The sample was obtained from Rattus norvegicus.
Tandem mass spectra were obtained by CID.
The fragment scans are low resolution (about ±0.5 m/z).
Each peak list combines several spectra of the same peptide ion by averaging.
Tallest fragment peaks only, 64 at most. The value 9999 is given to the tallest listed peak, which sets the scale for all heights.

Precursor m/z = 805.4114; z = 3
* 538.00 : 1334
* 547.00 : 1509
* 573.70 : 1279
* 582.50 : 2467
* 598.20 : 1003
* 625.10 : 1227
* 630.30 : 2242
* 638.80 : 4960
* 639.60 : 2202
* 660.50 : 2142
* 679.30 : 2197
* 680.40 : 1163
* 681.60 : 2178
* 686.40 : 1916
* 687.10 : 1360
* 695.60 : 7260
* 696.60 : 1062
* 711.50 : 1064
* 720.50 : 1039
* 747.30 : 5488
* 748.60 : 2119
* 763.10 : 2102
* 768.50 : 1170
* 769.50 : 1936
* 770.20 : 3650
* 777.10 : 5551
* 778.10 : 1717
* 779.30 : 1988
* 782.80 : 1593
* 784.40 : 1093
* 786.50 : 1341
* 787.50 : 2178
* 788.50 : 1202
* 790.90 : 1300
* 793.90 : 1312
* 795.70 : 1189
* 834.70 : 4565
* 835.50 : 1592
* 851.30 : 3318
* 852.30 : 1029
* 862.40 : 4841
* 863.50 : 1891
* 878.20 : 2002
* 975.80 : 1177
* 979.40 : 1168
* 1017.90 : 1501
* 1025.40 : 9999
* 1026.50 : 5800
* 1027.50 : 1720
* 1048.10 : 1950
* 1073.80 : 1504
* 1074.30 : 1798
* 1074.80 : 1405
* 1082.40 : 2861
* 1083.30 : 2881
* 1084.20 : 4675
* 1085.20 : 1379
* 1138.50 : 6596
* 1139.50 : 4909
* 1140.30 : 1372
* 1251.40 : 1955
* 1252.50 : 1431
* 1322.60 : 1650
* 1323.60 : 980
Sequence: HIENGQGDKIAIIYDSPVTDTK - confident
Mods: none | Formula: C105H168N28O37 | Calculated monoisotopic mass: 2413.2125 Da | Share of listed intensity explained: 52% | Organism: Rattus norvegicus
Fragment assignments:
mz,ion
1025.40,y(9)
695.60,b(13) 2+
1138.50,y(10)
777.10,b(14) 2+
747.30,y(7)
638.80,b(12) 2+
1139.50,y(10) isotope
862.40,y(8)
1084.20,b(20) 2+
834.70,b(15) 2+
851.30,b(8)
1082.40,y(20) 2+
582.50,b(11) 2+
679.30,b(6)
878.20,b(16) 2+
863.50,y(8) isotope
1322.60,y(12)
979.40,b(9)
680.40,b(6) isotope
852.30,b(8) isotope
1323.60,y(12) isotope